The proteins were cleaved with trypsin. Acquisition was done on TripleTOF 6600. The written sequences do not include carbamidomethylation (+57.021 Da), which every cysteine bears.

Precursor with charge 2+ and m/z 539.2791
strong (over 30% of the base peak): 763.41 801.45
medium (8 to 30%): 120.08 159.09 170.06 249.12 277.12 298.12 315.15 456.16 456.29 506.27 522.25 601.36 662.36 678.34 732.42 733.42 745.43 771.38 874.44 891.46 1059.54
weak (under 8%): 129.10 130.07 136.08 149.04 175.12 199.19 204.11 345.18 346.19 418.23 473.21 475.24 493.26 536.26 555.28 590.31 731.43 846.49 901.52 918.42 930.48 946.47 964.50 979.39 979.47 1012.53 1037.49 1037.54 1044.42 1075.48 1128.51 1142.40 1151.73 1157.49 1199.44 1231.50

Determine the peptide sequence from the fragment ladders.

Precursor at m/z 539.2791 and 2+, hence neutral mass 1076.544 Da.

From a start of water plus a proton (19.018), the y ions read from the C-terminal end:
y1 175.12: +156.10 = R
y ion 506.27: +331.15 = a gap of unknown composition
y ion 662.36: +156.09 = a gap that may be R, or G + V (this step gives no order)
y ion 763.41: +101.05 = T
y ion 891.46: +128.05 = Q
From the last y ion to the whole peptide (MH+): 186.09 = W

b fragments, read from the N-terminus, starting with one proton (1.007):
b2 315.15: +314.14 = a gap that may be Q + W (this step gives no order)
b4 473.21: +158.06 = a gap that may be A + S, or G + T (this step gives no order)

Between the cleavages of b 473.21 and y 662.36, by the precursor mass: 57.01 = G
Between the cleavages of b 473.21 and y 506.27, by the precursor mass: 99.08 = V

Sequence with mass gaps: WQTGV(331.15 Da)R.

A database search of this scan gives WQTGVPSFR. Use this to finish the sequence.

331.15 Da is PSF, whose residues add up to 331.153.
Its calculated mass is 1076.540 Da, and the precursor gives 1076.544.

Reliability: confident, 99%
Assigned peaks: 120.08 [immonium F] | 159.09 [immonium W] | 175.12 [y1] | 298.12 [b2-NH3] | 315.15 [b2] | 473.21 [b4] | 506.27 [y4] | 662.36 [y6] | 763.41 [y7] | 874.44 [y8-NH3] | 891.46 [y8]